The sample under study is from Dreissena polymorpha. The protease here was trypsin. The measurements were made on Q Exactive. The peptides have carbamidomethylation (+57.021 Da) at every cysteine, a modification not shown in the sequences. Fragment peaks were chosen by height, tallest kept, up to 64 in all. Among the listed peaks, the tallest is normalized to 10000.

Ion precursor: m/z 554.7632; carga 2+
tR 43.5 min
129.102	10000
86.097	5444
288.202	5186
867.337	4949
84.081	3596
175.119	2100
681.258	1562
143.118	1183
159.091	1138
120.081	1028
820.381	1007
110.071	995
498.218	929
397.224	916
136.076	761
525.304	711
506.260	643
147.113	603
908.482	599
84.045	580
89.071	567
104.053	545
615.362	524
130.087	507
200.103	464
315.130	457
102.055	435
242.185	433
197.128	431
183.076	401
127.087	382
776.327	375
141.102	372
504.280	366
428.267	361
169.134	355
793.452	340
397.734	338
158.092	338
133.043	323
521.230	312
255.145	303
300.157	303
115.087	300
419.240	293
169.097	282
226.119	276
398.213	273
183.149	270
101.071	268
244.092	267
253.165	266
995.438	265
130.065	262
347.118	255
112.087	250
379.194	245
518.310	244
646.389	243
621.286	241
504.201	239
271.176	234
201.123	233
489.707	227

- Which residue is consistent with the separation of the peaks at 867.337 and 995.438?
  The distance between the peaks is 128.101, which fits the residue mass of lysine (K), 128.095.

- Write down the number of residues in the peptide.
  A total of 7 residues.

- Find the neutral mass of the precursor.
  Neutral mass: 1107.512 Da; formula: (m/z − 1.00728) × 2.

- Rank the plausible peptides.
    IKWCCWR (confident)

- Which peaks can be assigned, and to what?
  Imm-K-NH3: 84.081
Imm-L/I: 86.097
Imm-R-NH3: 112.087
Imm-C(cam): 133.043
y1-NH3: 158.092
Imm-W: 159.091
y1: 175.119
b2: 242.185
b3: 428.267
y6-NH3++: 489.707
y6++: 498.218
y3-NH3: 504.201
y3: 521.230
y4: 681.258
y5: 867.337
y6: 995.438

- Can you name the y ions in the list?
  y1, y3, y4, y5 and y6.

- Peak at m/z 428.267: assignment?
  m/z 428.267 is identified as b3, representing the first 3 residues (IKW), charge 1+.

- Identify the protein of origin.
  Uncharacterized protein (DPMN_119122, A0A9D4GIP1), residues 81 to 87.

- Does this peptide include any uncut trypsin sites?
  The enzyme failed to cut after K2, giving a count of 1.